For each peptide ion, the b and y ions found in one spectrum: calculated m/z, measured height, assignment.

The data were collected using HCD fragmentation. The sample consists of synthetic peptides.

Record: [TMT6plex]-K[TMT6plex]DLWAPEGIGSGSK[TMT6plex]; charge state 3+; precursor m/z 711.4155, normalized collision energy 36
mz=294.22; intensity=3; assignment=b1^2+
mz=351.73; intensity=69; assignment=b2^2+
mz=376.28; intensity=25; assignment=y1
mz=389.24; intensity=1; assignment=y6^2+
mz=408.27; intensity=41; assignment=b3^2+
mz=463.31; intensity=11; assignment=y2
mz=501.31; intensity=69; assignment=b4^2+
mz=520.33; intensity=26; assignment=y3
mz=530.80; intensity=22; assignment=y9^2+
mz=536.83; intensity=87; assignment=b5^2+
mz=566.31; intensity=3; assignment=y10^2+
mz=585.36; intensity=6; assignment=b6^2+
mz=587.43; intensity=4; assignment=b1
mz=607.36; intensity=25; assignment=y4
mz=649.88; intensity=23; assignment=b7^2+
mz=664.38; intensity=100; assignment=y5
mz=678.39; intensity=43; assignment=b8^2+
mz=702.46; intensity=22; assignment=b2
mz=734.93; intensity=9; assignment=b9^2+
mz=763.44; intensity=7; assignment=b10^2+
mz=777.47; intensity=13; assignment=y6
mz=815.54; intensity=16; assignment=b3
mz=834.49; intensity=41; assignment=y7
mz=963.53; intensity=16; assignment=y8
mz=1001.62; intensity=31; assignment=b4
mz=1060.58; intensity=64; assignment=y9
mz=1072.66; intensity=39; assignment=b5
mz=1131.62; intensity=13; assignment=y10
mz=1298.75; intensity=3; assignment=b7
mz=1317.70; intensity=4; assignment=y11
mz=1355.77; intensity=5; assignment=b8
mz=1430.78; intensity=3; assignment=y12

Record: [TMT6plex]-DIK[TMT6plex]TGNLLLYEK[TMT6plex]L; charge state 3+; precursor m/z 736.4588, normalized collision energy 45
mz=345.20; intensity=63; assignment=b1
mz=408.27; intensity=7; assignment=b3^2+
mz=458.28; intensity=15; assignment=b2
mz=458.80; intensity=3; assignment=b4^2+
mz=487.31; intensity=19; assignment=b5^2+
mz=489.36; intensity=25; assignment=y2
mz=544.33; intensity=100; assignment=b6^2+
mz=600.87; intensity=35; assignment=b7^2+
mz=618.40; intensity=15; assignment=y3
mz=657.41; intensity=17; assignment=b8^2+
mz=713.96; intensity=4; assignment=b9^2+
mz=781.47; intensity=19; assignment=y4
mz=815.54; intensity=4; assignment=b3
mz=894.55; intensity=9; assignment=y5
mz=916.59; intensity=2; assignment=b4
mz=973.61; intensity=1; assignment=b5
mz=1007.63; intensity=4; assignment=y6
mz=1087.65; intensity=9; assignment=b6
mz=1200.74; intensity=3; assignment=b7
mz=1313.82; intensity=1; assignment=b8

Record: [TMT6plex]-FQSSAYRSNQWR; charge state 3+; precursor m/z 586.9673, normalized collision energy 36
mz=175.12; intensity=100; assignment=y1
mz=302.15; intensity=1; assignment=y4^2+
mz=361.20; intensity=15; assignment=y2
mz=377.24; intensity=26; assignment=b1
mz=423.72; intensity=4; assignment=y6^2+
mz=489.26; intensity=13; assignment=y3
mz=505.30; intensity=32; assignment=b2
mz=535.29; intensity=22; assignment=b7^2+
mz=540.77; intensity=5; assignment=y8^2+
mz=578.80; intensity=6; assignment=b8^2+
mz=584.29; intensity=7; assignment=y9^2+
mz=592.33; intensity=29; assignment=b3
mz=603.30; intensity=21; assignment=y4
mz=627.80; intensity=17; assignment=y10^2+
mz=635.82; intensity=37; assignment=b9^2+
mz=679.36; intensity=46; assignment=b4
mz=690.33; intensity=82; assignment=y5
mz=691.83; intensity=38; assignment=y11^2+
mz=699.85; intensity=84; assignment=b10^2+
mz=750.40; intensity=66; assignment=b5
mz=792.89; intensity=43; assignment=b11^2+
mz=913.46; intensity=13; assignment=b6
mz=1254.60; intensity=2; assignment=y10
mz=1382.66; intensity=2; assignment=y11
mz=1398.70; intensity=4; assignment=b10

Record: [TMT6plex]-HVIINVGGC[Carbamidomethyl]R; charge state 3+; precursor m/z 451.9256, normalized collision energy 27
mz=175.12; intensity=5; assignment=y1
mz=184.12; intensity=2; assignment=b1^2+
mz=233.65; intensity=10; assignment=b2^2+
mz=274.63; intensity=3; assignment=y5^2+
mz=290.19; intensity=30; assignment=b3^2+
mz=346.74; intensity=17; assignment=b4^2+
mz=367.23; intensity=30; assignment=b1
mz=388.20; intensity=1; assignment=y7^2+
mz=392.17; intensity=10; assignment=y3
mz=403.76; intensity=36; assignment=b5^2+
mz=449.19; intensity=100; assignment=y4
mz=453.29; intensity=8; assignment=b6^2+
mz=466.30; intensity=76; assignment=b2
mz=548.26; intensity=30; assignment=y5
mz=579.38; intensity=72; assignment=b3
mz=662.30; intensity=55; assignment=y6
mz=692.47; intensity=15; assignment=b4
mz=775.39; intensity=21; assignment=y7
mz=806.51; intensity=13; assignment=b5
mz=888.47; intensity=1; assignment=y8

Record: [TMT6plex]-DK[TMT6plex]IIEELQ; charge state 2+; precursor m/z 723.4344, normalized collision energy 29
mz=147.08; intensity=18; assignment=y1
mz=260.16; intensity=9; assignment=y2
mz=345.20; intensity=9; assignment=b1
mz=464.82; intensity=17; assignment=b4^2+
mz=529.34; intensity=27; assignment=b5^2+
mz=593.86; intensity=100; assignment=b6^2+
mz=650.40; intensity=74; assignment=b7^2+
mz=702.46; intensity=2; assignment=b2
mz=815.54; intensity=3; assignment=b3
mz=928.62; intensity=3; assignment=b4
mz=1057.67; intensity=3; assignment=b5
mz=1101.67; intensity=3; assignment=y7
mz=1186.71; intensity=6; assignment=b6
mz=1299.79; intensity=3; assignment=b7

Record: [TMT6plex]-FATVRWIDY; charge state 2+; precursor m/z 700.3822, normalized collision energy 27
mz=182.08; intensity=1; assignment=y1
mz=297.11; intensity=3; assignment=y2
mz=377.24; intensity=4; assignment=b1
mz=402.75; intensity=5; assignment=b5^2+
mz=448.28; intensity=3; assignment=b2
mz=495.79; intensity=3; assignment=b6^2+
mz=549.32; intensity=2; assignment=b3
mz=552.33; intensity=9; assignment=b7^2+
mz=609.85; intensity=100; assignment=b8^2+
mz=648.39; intensity=2; assignment=b4
mz=752.37; intensity=1; assignment=y5
mz=804.49; intensity=2; assignment=b5
mz=952.49; intensity=3; assignment=y7
mz=1023.53; intensity=7; assignment=y8
mz=1103.66; intensity=1; assignment=b7

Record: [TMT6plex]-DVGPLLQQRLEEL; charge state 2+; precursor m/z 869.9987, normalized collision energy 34
mz=132.10; intensity=2; assignment=y1
mz=261.14; intensity=1; assignment=y2
mz=345.20; intensity=100; assignment=b1
mz=390.19; intensity=1; assignment=y3
mz=444.27; intensity=35; assignment=b2
mz=501.29; intensity=29; assignment=b3
mz=598.34; intensity=4; assignment=b4
mz=618.87; intensity=17; assignment=b9^2+
mz=619.86; intensity=1; assignment=y10^2+
mz=659.37; intensity=5; assignment=y5
mz=675.41; intensity=6; assignment=b10^2+
mz=711.42; intensity=33; assignment=b5
mz=739.93; intensity=27; assignment=b11^2+
mz=787.43; intensity=5; assignment=y6
mz=804.45; intensity=27; assignment=b12^2+
mz=824.51; intensity=26; assignment=b6
mz=915.49; intensity=8; assignment=y7
mz=952.57; intensity=15; assignment=b7
mz=1028.57; intensity=7; assignment=y8
mz=1080.63; intensity=5; assignment=b8
mz=1141.66; intensity=2; assignment=y9
mz=1238.71; intensity=15; assignment=y10
mz=1295.73; intensity=27; assignment=y11
mz=1394.80; intensity=29; assignment=y12

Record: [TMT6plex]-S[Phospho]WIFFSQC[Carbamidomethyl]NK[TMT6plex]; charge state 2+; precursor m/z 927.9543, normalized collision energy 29
mz=376.28; intensity=43; assignment=y1
mz=397.17; intensity=69; assignment=b1
mz=490.32; intensity=11; assignment=y2
mz=650.35; intensity=47; assignment=y3
mz=696.33; intensity=60; assignment=b3
mz=778.41; intensity=34; assignment=y4
mz=843.40; intensity=30; assignment=b4
mz=865.44; intensity=92; assignment=y5
mz=990.47; intensity=23; assignment=b5
mz=1012.51; intensity=49; assignment=y6
mz=1159.58; intensity=100; assignment=y7
mz=1272.66; intensity=44; assignment=y8
mz=1458.74; intensity=47; assignment=y9

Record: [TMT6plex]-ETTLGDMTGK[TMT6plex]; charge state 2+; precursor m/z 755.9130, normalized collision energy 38
mz=359.21; intensity=95; assignment=b1
mz=376.28; intensity=54; assignment=y1
mz=433.30; intensity=63; assignment=y2
mz=460.26; intensity=58; assignment=b2
mz=534.34; intensity=47; assignment=y3
mz=561.31; intensity=72; assignment=b3
mz=665.39; intensity=83; assignment=y4
mz=674.39; intensity=31; assignment=b4
mz=731.41; intensity=17; assignment=b5
mz=780.41; intensity=15; assignment=y5
mz=837.43; intensity=58; assignment=y6
mz=846.44; intensity=100; assignment=b6
mz=950.52; intensity=26; assignment=y7
mz=977.48; intensity=18; assignment=b7
mz=1051.57; intensity=13; assignment=y8
mz=1078.53; intensity=9; assignment=b8
mz=1135.55; intensity=5; assignment=b9
mz=1152.61; intensity=18; assignment=y9

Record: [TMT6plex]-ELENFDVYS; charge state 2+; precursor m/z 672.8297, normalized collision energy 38
mz=269.11; intensity=23; assignment=y2
mz=359.21; intensity=17; assignment=b1
mz=472.30; intensity=26; assignment=b2
mz=601.34; intensity=30; assignment=b3
mz=715.38; intensity=44; assignment=b4
mz=862.45; intensity=7; assignment=b5
mz=977.48; intensity=100; assignment=b6
mz=1076.55; intensity=9; assignment=b7

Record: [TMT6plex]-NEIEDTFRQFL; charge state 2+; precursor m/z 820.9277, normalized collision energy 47
mz=132.10; intensity=10; assignment=y1
mz=279.17; intensity=6; assignment=y2
mz=344.21; intensity=54; assignment=b1
mz=407.23; intensity=2; assignment=y3
mz=473.26; intensity=100; assignment=b2
mz=563.33; intensity=4; assignment=y4
mz=586.34; intensity=37; assignment=b3
mz=617.82; intensity=2; assignment=b8^2+
mz=710.40; intensity=4; assignment=y5
mz=715.38; intensity=22; assignment=b4
mz=811.45; intensity=26; assignment=y6
mz=830.41; intensity=65; assignment=b5
mz=926.47; intensity=5; assignment=y7
mz=931.46; intensity=13; assignment=b6
mz=1055.52; intensity=4; assignment=y8
mz=1078.53; intensity=3; assignment=b7

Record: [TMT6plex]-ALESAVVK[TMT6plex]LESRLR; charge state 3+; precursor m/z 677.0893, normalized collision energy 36
mz=175.12; intensity=97; assignment=y1
mz=266.17; intensity=8; assignment=y4^2+
mz=288.20; intensity=24; assignment=y2
mz=301.21; intensity=66; assignment=b1
mz=414.29; intensity=39; assignment=b2
mz=531.34; intensity=45; assignment=y4
mz=543.33; intensity=45; assignment=b3
mz=565.86; intensity=8; assignment=y7^2+
mz=615.40; intensity=24; assignment=y8^2+
mz=628.90; intensity=63; assignment=b8^2+
mz=630.37; intensity=16; assignment=b4
mz=685.44; intensity=26; assignment=b9^2+
mz=701.40; intensity=32; assignment=b5
mz=743.97; intensity=50; assignment=y11^2+
mz=749.97; intensity=82; assignment=b10^2+
mz=773.46; intensity=16; assignment=y6
mz=800.47; intensity=24; assignment=b6
mz=808.49; intensity=29; assignment=y12^2+
mz=865.03; intensity=45; assignment=y13^2+
mz=871.53; intensity=29; assignment=b12^2+
mz=899.54; intensity=13; assignment=b7
mz=928.07; intensity=100; assignment=b13^2+

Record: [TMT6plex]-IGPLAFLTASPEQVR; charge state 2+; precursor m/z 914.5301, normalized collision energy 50
mz=175.12; intensity=100; assignment=y1
mz=274.19; intensity=18; assignment=y2
mz=343.25; intensity=89; assignment=b1
mz=400.28; intensity=83; assignment=b2
mz=402.25; intensity=29; assignment=y3
mz=497.33; intensity=16; assignment=b3
mz=531.29; intensity=3; assignment=y4
mz=610.41; intensity=67; assignment=b4
mz=628.34; intensity=18; assignment=y5
mz=681.45; intensity=90; assignment=b5
mz=715.37; intensity=5; assignment=y6
mz=786.41; intensity=6; assignment=y7
mz=828.52; intensity=32; assignment=b6
mz=887.46; intensity=4; assignment=y8
mz=941.60; intensity=5; assignment=b7
mz=1000.54; intensity=3; assignment=y9
mz=1042.65; intensity=1; assignment=b8
mz=1147.61; intensity=1; assignment=y10
mz=1218.65; intensity=2; assignment=y11

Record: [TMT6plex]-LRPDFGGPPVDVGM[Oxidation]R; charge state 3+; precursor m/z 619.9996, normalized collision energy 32
mz=175.12; intensity=9; assignment=y1
mz=250.18; intensity=2; assignment=b2^2+
mz=343.25; intensity=2; assignment=b1
mz=356.22; intensity=60; assignment=b4^2+
mz=379.18; intensity=1; assignment=y3
mz=395.20; intensity=1; assignment=y7^2+
mz=429.76; intensity=4; assignment=b5^2+
mz=443.73; intensity=9; assignment=y8^2+
mz=458.27; intensity=4; assignment=b6^2+
mz=478.24; intensity=23; assignment=y4
mz=486.78; intensity=12; assignment=b7^2+
mz=499.36; intensity=1; assignment=b2
mz=535.30; intensity=13; assignment=b8^2+
mz=583.83; intensity=4; assignment=b9^2+
mz=633.36; intensity=7; assignment=b10^2+
mz=690.88; intensity=100; assignment=b11^2+
mz=692.34; intensity=1; assignment=y6
mz=711.44; intensity=3; assignment=b4
mz=740.41; intensity=6; assignment=b12^2+
mz=768.92; intensity=10; assignment=b13^2+
mz=789.39; intensity=8; assignment=y7
mz=842.44; intensity=4; assignment=b14^2+
mz=886.45; intensity=2; assignment=y8
mz=972.55; intensity=6; assignment=b7
mz=1000.49; intensity=1; assignment=y10
mz=1147.56; intensity=5; assignment=y11